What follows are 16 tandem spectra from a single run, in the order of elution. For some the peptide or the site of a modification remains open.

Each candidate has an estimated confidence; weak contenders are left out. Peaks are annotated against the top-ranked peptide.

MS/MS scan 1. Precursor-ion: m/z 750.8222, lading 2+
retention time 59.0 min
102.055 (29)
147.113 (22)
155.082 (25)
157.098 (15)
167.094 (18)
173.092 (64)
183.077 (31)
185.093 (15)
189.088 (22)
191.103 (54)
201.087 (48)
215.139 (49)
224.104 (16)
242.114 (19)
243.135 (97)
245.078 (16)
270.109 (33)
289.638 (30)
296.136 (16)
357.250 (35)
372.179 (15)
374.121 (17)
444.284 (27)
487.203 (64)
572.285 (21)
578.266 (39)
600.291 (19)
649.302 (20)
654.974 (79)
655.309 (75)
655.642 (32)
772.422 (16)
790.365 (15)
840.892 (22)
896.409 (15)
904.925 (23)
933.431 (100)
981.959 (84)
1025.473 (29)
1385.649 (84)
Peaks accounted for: y2 +TA 191.103, b2 +LE 243.135, b3 +E 372.179, b4 +D 487.203, b5 +I 600.291, y2-H2O 173.092, a2 215.139, int. EED 374.121, Imm-E 102.055
Plausible peptides:
- LEEDISSSM[Oxidation]TNSTA | good
Modified residues: oxidation on M9
Peptide ends: one end was not made by the enzyme

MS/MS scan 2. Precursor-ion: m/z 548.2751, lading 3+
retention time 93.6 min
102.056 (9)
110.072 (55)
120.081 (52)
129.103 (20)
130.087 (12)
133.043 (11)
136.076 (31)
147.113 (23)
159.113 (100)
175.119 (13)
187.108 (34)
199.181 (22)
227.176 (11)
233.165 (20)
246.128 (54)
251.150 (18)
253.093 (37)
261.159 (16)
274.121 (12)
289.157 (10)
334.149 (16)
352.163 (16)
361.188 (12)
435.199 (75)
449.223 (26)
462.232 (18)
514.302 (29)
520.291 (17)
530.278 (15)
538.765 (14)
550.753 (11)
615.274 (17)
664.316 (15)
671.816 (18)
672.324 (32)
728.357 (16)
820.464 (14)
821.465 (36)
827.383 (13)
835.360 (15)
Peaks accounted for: y1 +K 147.113, y5 664.316, y6 +Y 827.383, y8 2+ +C[Carbamidomethyl]L 550.753, y9 2+ +E 615.274, y10 2+ +L 671.816, y11 2+ +I 728.357, b2 +SV 187.108, y1-H2O 129.103, y1-NH3 130.087, a2 159.113, Imm-E 102.056, Imm-H 110.072, Imm-C(cam) 133.043, Imm-Y 136.076, y10 2+ isotope 672.324
Plausible peptides:
- SVILEC[Carbamidomethyl]LYHQHDK via the M+1 peak | firm
Modified residues: carbamidomethylation on C6
Protein's organism: Gallus gallus

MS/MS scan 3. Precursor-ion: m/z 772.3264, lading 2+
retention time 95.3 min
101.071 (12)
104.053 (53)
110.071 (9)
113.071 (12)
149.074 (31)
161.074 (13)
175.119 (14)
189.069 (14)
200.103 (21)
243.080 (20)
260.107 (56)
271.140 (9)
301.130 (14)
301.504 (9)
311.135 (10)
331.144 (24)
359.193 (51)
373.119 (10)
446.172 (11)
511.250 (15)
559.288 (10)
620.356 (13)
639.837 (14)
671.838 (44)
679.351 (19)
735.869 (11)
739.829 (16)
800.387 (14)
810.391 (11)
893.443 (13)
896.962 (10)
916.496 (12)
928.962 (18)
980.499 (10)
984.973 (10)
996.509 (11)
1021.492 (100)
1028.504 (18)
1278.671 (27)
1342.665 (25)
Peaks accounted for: y1 +R 175.119, y7 679.351, y8 +M 810.391, y10 +PN 1021.492, y10 2+ 511.250, b2 +GM 189.069, a2 161.074, p-CH4SO 2+ 739.829, Imm-M 104.053
Plausible peptides:
- GMEGM[Oxidation]PNMGGFGVSR via the M+1 peak | fair

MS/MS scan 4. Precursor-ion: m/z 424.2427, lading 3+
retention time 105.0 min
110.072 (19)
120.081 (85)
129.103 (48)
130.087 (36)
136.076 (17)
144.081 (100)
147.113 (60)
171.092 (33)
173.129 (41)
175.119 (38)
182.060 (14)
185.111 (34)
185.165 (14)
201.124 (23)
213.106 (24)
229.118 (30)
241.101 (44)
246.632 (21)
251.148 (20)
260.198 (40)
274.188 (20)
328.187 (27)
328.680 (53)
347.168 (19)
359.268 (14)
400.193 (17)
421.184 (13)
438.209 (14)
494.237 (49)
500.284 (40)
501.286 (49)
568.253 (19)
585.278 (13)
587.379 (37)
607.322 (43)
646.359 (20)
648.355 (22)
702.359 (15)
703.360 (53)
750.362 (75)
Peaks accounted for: y1 +K 147.113, y2 +I 260.198, y3 +V 359.268, y5 +DL 587.379, b3 +K[Carbamidomethyl]HD 438.209, b4 +F 585.278, b6 2+ +VD 400.193, y1-H2O 129.103, y1-NH3 130.087, b3-NH3 421.184, b4-NH3 568.253, int. VDL 328.187, Imm-H 110.072, Imm-F 120.081
Plausible peptides:
- K[Carbamidomethyl]HDFVDLVIK | speculative
- [Carbamidomethyl]-KHDFVDLVIK | speculative
- KH[Carbamidomethyl]DFVDLVIK | speculative
Positional isomers that this scan does not fully resolve.

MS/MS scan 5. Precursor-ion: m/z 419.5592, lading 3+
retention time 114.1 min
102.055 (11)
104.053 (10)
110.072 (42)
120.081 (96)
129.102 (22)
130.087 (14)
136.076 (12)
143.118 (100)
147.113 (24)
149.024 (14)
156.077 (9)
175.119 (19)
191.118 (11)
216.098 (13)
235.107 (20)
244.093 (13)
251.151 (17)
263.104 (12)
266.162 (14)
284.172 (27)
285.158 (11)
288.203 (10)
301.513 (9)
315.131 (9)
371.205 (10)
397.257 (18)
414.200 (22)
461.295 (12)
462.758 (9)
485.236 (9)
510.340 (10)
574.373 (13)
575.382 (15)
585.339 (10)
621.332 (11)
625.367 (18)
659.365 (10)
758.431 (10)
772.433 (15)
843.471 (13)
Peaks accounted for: y1 +K 147.113, y2 +H 284.172, y3 +L 397.257, y4 +L 510.340, y5 +D 625.367, y6 +F 772.433, y7 +A 843.471, b2 +[Carbamidomethyl]-IN 285.158, b3 +E 414.200, b4 +A 485.236, y1-H2O 129.102, y1-NH3 130.087, y2-H2O 266.162, a1 143.118, int. NE-CO 216.098, int. FD-CO 235.107, int. NE 244.093, int. LH 251.151, int. FD 263.104, int. NEA 315.131, Imm-E 102.055, Imm-H 110.072, Imm-F 120.081
Plausible peptides:
- [Carbamidomethyl]-INEAFDLLHK | fair

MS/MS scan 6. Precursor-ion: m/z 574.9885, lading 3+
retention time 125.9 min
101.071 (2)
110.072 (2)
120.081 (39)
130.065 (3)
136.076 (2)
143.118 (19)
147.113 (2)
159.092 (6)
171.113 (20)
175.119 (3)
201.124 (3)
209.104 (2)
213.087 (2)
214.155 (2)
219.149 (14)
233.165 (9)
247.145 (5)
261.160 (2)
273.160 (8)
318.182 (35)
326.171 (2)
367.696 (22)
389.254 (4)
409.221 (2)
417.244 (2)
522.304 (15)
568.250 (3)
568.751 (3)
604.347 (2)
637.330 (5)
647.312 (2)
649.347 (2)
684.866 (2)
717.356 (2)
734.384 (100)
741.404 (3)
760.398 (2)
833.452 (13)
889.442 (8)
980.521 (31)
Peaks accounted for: y1 +R 175.119, y6 604.347, y7 +H 741.404, y12 2+ 649.347, y13 2+ +A 684.866, a1 101.071, a2 214.155, Imm-H 110.072
Plausible peptides:
- QLIASNLELHALSTGR | fair

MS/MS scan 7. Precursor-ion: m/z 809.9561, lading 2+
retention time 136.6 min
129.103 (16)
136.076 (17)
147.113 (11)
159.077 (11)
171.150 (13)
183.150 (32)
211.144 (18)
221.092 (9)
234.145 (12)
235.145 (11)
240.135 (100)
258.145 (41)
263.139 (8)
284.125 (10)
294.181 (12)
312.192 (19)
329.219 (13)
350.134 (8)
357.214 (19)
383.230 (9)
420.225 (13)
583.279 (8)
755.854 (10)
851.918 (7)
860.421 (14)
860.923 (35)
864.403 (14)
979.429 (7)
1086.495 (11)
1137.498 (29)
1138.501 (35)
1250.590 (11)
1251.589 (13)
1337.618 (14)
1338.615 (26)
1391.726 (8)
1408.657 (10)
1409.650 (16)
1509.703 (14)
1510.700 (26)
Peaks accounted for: y1 +K 147.113, y11 1391.726, b3 +KVE 357.214, y1-H2O 129.103, b2-NH3 211.144, a3 329.219
Plausible peptides:
- KVESLQE[Carbamidomethyl]EIVFLK | speculative
- KVESLQEE[Carbamidomethyl]IVFLK | speculative
Positional isomers that this scan does not fully resolve.

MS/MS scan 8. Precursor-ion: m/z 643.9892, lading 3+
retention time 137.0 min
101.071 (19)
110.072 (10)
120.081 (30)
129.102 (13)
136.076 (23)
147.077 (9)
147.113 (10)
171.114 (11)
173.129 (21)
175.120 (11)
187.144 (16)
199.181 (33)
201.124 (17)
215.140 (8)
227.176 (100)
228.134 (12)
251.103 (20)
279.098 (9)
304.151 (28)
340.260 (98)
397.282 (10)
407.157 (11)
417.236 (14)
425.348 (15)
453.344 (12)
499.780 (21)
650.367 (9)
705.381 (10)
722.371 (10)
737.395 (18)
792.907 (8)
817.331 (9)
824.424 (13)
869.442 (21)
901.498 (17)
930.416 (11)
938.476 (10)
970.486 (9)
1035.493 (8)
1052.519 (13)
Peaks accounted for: y1 +R 175.120, y5 650.367, y6 +S 737.395, y7 +S 824.424, y8 +N 938.476, y9 +N 1052.519, b2 +DY 279.098, b3 +Q 407.157, y9-NH3 1035.493, a2 251.103, Imm-Q 101.071, Imm-F 120.081, Imm-Y 136.076
Plausible peptides:
- DYQVGVTINNSSFNITR via the M+2 peak | firm
Modified residues: none
Protein's organism: Gallus gallus

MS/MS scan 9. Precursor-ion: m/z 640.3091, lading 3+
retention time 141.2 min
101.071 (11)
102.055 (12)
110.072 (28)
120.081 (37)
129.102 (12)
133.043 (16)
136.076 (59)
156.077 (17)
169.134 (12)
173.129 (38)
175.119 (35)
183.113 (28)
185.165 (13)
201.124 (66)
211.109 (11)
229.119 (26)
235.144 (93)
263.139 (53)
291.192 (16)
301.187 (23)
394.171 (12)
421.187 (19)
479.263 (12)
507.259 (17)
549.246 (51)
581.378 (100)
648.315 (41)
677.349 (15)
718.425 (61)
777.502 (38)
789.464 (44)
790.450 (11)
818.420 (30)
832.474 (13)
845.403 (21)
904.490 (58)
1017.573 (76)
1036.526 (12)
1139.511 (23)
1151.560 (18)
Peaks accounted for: y1 +R 175.119, y3 +MD 421.187, y4 +Q 549.246, y5 +V 648.315, y7 +GL 818.420, y9 +FA 1036.526, y10 +D 1151.560, y15 2+ 845.403, b2 +EV 229.119, b2-H2O 211.109, b11-H2O 1139.511, a1 102.055, a2 201.124, Imm-Q 101.071, Imm-H 110.072, Imm-F 120.081
Plausible peptides:
- EVNSSLHDFAGLVQMDR via the M+1 peak | firm
Modified residues: none
Protein's organism: Gallus gallus

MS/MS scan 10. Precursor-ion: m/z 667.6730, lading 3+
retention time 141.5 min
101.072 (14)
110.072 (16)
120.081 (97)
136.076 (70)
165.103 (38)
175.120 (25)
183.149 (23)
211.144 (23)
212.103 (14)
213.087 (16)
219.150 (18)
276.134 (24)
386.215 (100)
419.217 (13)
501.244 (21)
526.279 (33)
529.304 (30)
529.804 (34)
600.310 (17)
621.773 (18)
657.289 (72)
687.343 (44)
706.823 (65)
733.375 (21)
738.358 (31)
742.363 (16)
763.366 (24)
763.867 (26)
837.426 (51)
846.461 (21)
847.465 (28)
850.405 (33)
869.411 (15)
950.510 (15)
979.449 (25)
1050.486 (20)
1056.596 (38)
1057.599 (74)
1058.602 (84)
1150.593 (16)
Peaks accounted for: y1 +R 175.120, y3 +PN 386.215, y4 +D 501.244, y5 +V 600.310, y6 +S 687.343, y7 +Y 850.405, y8 +E 979.449, y9 +A 1050.486, b4 526.279, b6 +PD 738.358, b7 +V 837.426, b7 2+ 419.217, b8 +L 950.510, b10 +AE 1150.593, int. PN 212.103, int. PD 213.087, Imm-Q 101.072, Imm-H 110.072, Imm-F 120.081, Imm-Y 136.076
Plausible peptides:
- HFLQPDVLAEYSVDPNR via the M+1 peak | good
Modified residues: none
Protein's organism: Gallus gallus

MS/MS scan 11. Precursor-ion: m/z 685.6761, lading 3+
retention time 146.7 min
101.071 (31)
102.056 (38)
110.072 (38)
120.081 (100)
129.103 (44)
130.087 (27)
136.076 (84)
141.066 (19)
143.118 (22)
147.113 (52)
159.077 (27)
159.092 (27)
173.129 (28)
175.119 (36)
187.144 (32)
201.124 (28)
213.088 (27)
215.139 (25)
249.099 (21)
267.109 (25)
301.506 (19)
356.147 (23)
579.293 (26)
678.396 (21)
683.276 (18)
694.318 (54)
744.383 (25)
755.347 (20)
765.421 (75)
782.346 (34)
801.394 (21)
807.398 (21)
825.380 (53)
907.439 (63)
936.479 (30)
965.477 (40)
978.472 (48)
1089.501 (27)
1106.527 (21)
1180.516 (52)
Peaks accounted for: y1 +R 175.119, y5 579.293, y6 +D 694.318, y7 +I 807.398, y9 +GN 978.472, y10 +Q 1106.527, y10-NH3 1089.501, Imm-Q 101.071, Imm-Y 136.076
Plausible peptides:
- TSSGNIYLLQGNIDSVSMR | good
Modified residues: none
Protein's organism: Gallus gallus

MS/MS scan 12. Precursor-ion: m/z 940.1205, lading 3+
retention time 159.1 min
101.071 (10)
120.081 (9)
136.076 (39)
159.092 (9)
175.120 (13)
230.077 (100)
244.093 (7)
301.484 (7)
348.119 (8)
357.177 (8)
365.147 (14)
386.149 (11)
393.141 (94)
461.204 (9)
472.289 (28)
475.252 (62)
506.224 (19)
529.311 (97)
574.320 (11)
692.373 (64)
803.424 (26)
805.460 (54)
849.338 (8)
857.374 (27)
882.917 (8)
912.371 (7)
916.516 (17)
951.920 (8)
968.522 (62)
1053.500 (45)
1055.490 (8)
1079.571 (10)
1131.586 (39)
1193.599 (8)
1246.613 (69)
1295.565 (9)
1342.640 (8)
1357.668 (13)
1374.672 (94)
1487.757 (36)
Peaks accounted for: y5 475.252, y6 +V 574.320, y8 +TQ 803.424, y9 +I 916.516, y10 +Y 1079.571, y11 +N 1193.599, y15 2+ 882.917, b7 857.374, b9 +PV 1053.500, int. PC[Carbamidomethyl]Q 386.149, int. PC[Carbamidomethyl]QWNY 849.338, Imm-Q 101.071, Imm-F 120.081, Imm-Y 136.076, Imm-W 159.092
Plausible peptides:
- SFDQEHLPVPC[Carbamidomethyl]QWNYITQVPSSGK via the M+1 peak | good
Modified residues: carbamidomethylation on C11
Protein's organism: Gallus gallus

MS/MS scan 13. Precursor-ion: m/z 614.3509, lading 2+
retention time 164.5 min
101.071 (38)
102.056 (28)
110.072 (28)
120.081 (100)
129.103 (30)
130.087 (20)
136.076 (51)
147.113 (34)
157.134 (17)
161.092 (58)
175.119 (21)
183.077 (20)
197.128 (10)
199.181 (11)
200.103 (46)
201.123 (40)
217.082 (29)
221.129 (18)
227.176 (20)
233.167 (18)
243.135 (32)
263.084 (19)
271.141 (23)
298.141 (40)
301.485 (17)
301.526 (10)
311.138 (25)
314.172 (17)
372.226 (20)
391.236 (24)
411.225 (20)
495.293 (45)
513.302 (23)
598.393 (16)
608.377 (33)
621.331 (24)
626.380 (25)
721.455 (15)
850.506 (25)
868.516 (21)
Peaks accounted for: y2 +AA 161.092, b6 513.302, b7 +L 626.380, b9 +LE 868.516, y3-H2O 271.141, b6-H2O 495.293, b7-H2O 608.377, b8-H2O 721.455, b9-H2O 850.506, a2 101.071, a7 598.393, int. LEA 314.172, Imm-E 102.056
Plausible peptides:
- AGTGLLLLEAQAA | good
Modified residues: none
Protein's organism: Gallus gallus
Peptide ends: one end was not made by the enzyme

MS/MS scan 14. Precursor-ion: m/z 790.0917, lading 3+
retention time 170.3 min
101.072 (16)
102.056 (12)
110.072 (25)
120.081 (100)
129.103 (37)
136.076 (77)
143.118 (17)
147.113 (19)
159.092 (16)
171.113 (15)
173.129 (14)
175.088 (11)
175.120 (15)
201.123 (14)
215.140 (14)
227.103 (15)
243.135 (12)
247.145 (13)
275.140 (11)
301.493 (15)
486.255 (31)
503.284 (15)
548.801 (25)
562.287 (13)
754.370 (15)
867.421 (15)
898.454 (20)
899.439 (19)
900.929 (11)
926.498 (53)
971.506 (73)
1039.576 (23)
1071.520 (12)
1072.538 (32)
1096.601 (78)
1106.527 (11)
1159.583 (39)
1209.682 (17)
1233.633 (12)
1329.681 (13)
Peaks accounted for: y5 503.284, y9 971.506, y9 2+ 486.255, y10 +T 1072.538, y11 +S 1159.583, y13 +GI 1329.681, b2 +EL 243.135, b8 926.498, b9 +L 1039.576, b10 +G 1096.601, b10 2+ 548.801, b11 +I 1209.682, y2-NH3 201.123, a1 102.056, a2 215.140, int. LG-CO 143.118, int. LG 171.113, int. PE 227.103
Plausible peptides:
- ELRPTLSELGISTPEELGLDKA | good
Modified residues: none
Protein's organism: Gallus gallus
Peptide ends: one end was not made by the enzyme

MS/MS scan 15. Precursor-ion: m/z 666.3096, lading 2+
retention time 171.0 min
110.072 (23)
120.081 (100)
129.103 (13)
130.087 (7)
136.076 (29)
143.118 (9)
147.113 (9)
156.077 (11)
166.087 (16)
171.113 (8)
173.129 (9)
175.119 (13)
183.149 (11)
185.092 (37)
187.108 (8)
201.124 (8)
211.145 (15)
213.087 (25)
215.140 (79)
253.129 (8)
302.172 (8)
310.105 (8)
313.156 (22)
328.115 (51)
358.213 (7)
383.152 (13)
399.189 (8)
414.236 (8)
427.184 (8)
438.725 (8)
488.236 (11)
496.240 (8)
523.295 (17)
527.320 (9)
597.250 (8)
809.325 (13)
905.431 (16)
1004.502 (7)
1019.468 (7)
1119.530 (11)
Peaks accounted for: y1 +F 166.087, y2 +F 313.156, y4 +PL 523.295, y7 +NMH 905.431, y8 +V 1004.502, y9 +D 1119.530, b2 +DP 213.087, b3 +D 328.115, b4 +V 427.184, b7 +NMH 809.325, b9 +PL 1019.468, b3-H2O 310.105, a2 185.092, a4 399.189, int. PL-CO 183.149, int. PL 211.145, int. PLF 358.213, int. NMH 383.152, Imm-H 110.072, Imm-F 120.081
Plausible peptides:
- DPDVNMHPLFF | firm
Modified residues: none
Protein's organism: Gallus gallus
Peptide ends: one end was not made by the enzyme

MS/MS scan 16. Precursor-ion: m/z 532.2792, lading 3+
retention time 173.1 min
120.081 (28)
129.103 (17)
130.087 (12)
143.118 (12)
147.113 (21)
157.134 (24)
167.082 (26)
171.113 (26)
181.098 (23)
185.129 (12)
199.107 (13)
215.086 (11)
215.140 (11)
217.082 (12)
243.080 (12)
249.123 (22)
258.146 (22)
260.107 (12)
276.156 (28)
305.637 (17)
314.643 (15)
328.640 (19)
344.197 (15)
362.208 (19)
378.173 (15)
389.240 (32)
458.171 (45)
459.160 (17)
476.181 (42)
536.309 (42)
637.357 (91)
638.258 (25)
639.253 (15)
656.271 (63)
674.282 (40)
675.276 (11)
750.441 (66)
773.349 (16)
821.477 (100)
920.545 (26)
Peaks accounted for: y1 +K 147.113, y2 +E 276.156, y3 +L 389.240, y4 +F 536.309, y5 +T 637.357, y6 +L 750.441, y7 +A 821.477, y8 +V 920.545, b2 +QM 260.107, b4 +TD 476.181, b6 +PT 674.282, b7 +V 773.349, y1-H2O 129.103, y1-NH3 130.087, y2-H2O 258.146, b2-NH3 243.080, b4-H2O 458.171, b6-H2O 656.271, int. VA-CO 143.118, int. AL-CO 157.134, int. VA 171.113, int. PT-H2O 181.098, int. AL 185.129, int. PT 199.107, int. LT 215.140, int. TD 217.082, int. TF 249.123, int. LTF-H2O 344.197, int. LTF 362.208, Imm-F 120.081
Plausible peptides:
- QMTDPTVALTFLEK via the M+1 peak | firm
Modified residues: none
Protein's organism: Gallus gallus

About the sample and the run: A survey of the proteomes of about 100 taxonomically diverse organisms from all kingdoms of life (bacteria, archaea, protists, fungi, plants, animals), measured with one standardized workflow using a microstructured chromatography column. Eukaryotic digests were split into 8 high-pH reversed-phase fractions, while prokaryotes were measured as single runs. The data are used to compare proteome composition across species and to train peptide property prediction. Experimental condition: organism: Gallus gallus; fraction: high-pH fraction 7. Proteins were proteolysed with trypsin. Peptides were fragmented with HCD and the spectra were recorded on Q Exactive.